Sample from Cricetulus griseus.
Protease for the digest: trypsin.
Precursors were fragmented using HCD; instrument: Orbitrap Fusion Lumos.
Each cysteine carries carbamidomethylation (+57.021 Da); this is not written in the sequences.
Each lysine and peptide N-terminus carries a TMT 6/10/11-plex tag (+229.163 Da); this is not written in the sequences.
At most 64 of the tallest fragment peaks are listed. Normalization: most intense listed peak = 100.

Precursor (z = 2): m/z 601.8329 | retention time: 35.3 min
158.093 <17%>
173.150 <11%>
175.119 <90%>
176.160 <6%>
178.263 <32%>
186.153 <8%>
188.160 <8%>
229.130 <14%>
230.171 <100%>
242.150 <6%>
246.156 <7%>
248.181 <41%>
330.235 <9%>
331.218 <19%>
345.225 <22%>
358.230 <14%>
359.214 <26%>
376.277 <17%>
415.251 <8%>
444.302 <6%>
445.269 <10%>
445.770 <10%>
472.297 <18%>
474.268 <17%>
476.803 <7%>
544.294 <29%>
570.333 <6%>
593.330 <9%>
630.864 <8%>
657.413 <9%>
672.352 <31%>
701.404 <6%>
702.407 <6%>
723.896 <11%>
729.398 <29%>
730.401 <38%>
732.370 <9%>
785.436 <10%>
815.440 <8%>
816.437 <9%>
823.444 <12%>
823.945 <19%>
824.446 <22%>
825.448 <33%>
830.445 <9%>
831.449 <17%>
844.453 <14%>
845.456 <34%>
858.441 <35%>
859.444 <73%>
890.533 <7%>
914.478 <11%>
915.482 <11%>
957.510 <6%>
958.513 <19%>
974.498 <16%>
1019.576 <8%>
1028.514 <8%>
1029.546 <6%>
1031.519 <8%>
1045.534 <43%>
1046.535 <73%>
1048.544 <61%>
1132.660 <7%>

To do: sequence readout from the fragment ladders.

The precursor is at m/z 601.8329, its charge is 2+, and its neutral mass is 1201.651 Da.

The y ions, taken from the C-terminus, build up from water plus a proton (19.018):
y1 175.119: +156.101 = R
y2 246.156: +71.037 = A
y3 345.225: +99.069 = V
y4 474.268: +129.043 = E
y ion 844.453: +370.185 = an unresolved gap
The last y ion falls 358.21 short of MH+, which corresponds to E with the terminal +229.16

The b ions, taken from the N-terminus, build up from a proton (1.007):
b1 359.214: +358.207 = E with the terminal +229.16
b2 472.297: +113.083 = L/I
b4 729.398: +257.101 = a gap that could be A + W, or C(+57.02) + P, or E + Q
b5 858.441: +129.043 = E
b6 957.510: +99.069 = V
Subtracting water and the last b ion from MH+: 227.14 = a gap that could be A + R, or L/I + N, or Q + V

Reading, N- to C-terminus: EL[257.101 Da]EVAR (unresolved stretches are given as masses). Any L could be I.

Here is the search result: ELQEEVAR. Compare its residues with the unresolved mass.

257.101 Da is QE, whose residues add up to 257.101.
Total: 1201.651 Da calculated, 1201.651 Da from the precursor.

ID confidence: high
Fragment ions:
mz,ion
175.12,y1 +R
246.16,y2 +A
345.23,y3 +V
474.27,y4 +E
844.45,y7 +LQE
359.21,b1 +E
472.30,b2 +L
729.40,b4 +QE
858.44,b5 +E
957.51,b6 +V
158.09,y1-NH3
229.13,y2-NH3
331.22,a1
444.30,a2
701.40,a4
830.45,a5
230.17,intact tag
Probable second peptide in the scan: QGEQLEVEKER, 3+, precursor 601.67. Ions: b2 415.25, b3 544.29, b4 672.35, b5 785.44, b6 914.48